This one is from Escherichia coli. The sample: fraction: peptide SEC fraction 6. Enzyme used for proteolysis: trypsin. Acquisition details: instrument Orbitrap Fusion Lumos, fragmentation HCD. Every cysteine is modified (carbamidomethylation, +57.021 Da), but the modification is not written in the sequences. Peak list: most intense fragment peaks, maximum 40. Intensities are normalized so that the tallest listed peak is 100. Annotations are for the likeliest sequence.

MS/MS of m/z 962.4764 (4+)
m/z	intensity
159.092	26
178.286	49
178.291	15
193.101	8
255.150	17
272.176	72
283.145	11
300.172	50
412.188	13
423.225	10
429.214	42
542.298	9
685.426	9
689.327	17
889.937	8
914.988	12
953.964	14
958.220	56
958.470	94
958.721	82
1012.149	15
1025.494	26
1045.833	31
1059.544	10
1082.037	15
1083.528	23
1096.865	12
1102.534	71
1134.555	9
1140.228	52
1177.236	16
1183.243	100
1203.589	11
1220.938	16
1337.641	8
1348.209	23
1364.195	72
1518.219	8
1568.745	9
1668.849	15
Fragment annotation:
159.09,Imm-W
272.18,a2
300.17,b2
423.23,y3
429.21,b3
542.30,b4
689.33,y5
889.94,y14^2
953.96,y15^2
958.22,prec-17^4
958.47,prec-17^4+i
958.72,prec-17^4+2i
1012.15,y24^3
1025.49,y16^2
1045.83,y25^3
1059.54,y8
1082.04,y17^2
1083.53,y26^3
1102.53,y27^3
1140.23,y28^3
1183.24,y29^3
1220.94,y30^3
1337.64,y10
Likeliest peptide: WLELGLTDEEKQNQLE[Methyl]QLAEQYDELKHEFEK
Probability: 85%
Mods: methylation on E16
Elemental formula: C171H260N42O59
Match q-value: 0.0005
Residues whose order the peaks leave open: D8-Q14, L18-Q21, Y22-D23, E24-K26, H27-E28, F29-K31